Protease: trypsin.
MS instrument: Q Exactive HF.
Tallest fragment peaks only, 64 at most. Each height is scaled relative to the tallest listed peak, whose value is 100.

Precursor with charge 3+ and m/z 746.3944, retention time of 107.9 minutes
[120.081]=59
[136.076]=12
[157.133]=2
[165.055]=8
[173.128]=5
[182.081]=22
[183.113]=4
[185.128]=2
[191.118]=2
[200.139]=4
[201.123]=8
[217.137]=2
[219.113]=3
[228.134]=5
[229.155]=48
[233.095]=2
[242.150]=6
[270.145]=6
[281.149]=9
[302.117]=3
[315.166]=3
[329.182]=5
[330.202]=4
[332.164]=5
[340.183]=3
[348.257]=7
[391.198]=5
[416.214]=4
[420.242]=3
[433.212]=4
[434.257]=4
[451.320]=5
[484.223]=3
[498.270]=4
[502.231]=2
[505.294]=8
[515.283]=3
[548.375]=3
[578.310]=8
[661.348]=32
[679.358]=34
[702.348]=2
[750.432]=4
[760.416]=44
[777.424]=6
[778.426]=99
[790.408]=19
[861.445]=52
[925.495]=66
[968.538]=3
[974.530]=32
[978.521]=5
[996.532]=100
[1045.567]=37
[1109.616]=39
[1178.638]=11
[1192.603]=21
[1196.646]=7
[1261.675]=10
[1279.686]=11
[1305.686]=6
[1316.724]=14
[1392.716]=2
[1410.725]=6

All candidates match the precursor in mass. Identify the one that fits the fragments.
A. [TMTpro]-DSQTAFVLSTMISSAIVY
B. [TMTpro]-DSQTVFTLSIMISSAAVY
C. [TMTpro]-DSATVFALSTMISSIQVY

Answer: C, [TMTpro]-DSATVFALSTMISSIQVY. How many b and y ions does each candidate match? 3 for A, 4 for B and 10 for C.

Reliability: high, 99%
Peak identities: 120.08: imm(F), 136.08: imm(Y), 157.13: int. AL-CO, 173.13: int. TV-CO, 182.08: y_1, 183.11: int. TV-H2O, 185.13: int. AL, 191.12: int. FA-CO, 200.14: int. QV-CO, 201.12: int. TV, 219.11: int. FA, 228.13: int. QV, 233.10: int. TM, 242.15: int. IQ, 281.15: y_2, 329.18: int. SIQ, 332.16: int. MIS, 391.20: y_3-H2O, 416.21: int. SSIQ, 420.24: b_1, 433.21: int. LSTM, 578.31: b_3, 661.35: b_4-H2O, 679.36: b_4, 750.43: a_5, 760.42: b_5-H2O, 778.43: b_5, 925.50: b_6, 968.54: a_7, 978.52: b_7-H2O, 996.53: b_7, 1109.62: b_8, 1178.64: b_9-H2O, 1196.65: b_9, 1279.69: b_10-H2O, 1410.73: b_11-H2O